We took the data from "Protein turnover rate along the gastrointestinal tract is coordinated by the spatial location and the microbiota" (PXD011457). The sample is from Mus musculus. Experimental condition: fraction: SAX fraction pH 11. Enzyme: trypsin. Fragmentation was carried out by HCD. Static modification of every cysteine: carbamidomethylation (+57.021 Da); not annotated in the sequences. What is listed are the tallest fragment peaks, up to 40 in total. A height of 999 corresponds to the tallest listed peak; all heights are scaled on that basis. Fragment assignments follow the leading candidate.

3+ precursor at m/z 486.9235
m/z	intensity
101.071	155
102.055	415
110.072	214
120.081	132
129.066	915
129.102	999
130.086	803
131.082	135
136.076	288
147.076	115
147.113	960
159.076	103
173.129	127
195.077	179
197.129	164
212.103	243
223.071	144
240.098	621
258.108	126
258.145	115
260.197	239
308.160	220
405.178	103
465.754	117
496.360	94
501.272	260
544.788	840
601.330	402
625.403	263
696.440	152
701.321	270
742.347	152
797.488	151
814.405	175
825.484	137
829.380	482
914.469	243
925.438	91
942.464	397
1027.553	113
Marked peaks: 147.11 y1 +K; 260.20 y2 +I; 465.75 y7^2+; 501.27 y8^2+ +A; 544.79 y9^2+ +S; 601.33 y10^2+ +L; 258.11 b2 +EQ; 814.41 b7; 942.46 b8 +Q; 129.10 y1-H2O; 130.09 y1-NH3; 240.10 b2-H2O; 925.44 b8-NH3; 102.06 a1; 914.47 a8; 131.08 SA-CO internal; 159.08 SA internal; 101.07 imm Q
Top hit: EQLSAERQEQIK [0.99]
Molecular formula: C60H103N19O23
Monoisotopic mass: 1457.7474 Da
Error: +0.9 ppm
Matched intensity: 60%
Backbone bonds with an ion: 8 of 11
Protein match: Structural maintenance of chromosomes protein 3 (Smc3, Q9CW03)
Protein positions: 289-300
Protein's organism: Mus musculus
Likely co-fragmented peptide: RIILEAEK, charge 2, m/z 486.30; its peaks: 496.36 b4; 625.40 b5; 696.44 b6; 825.48 b7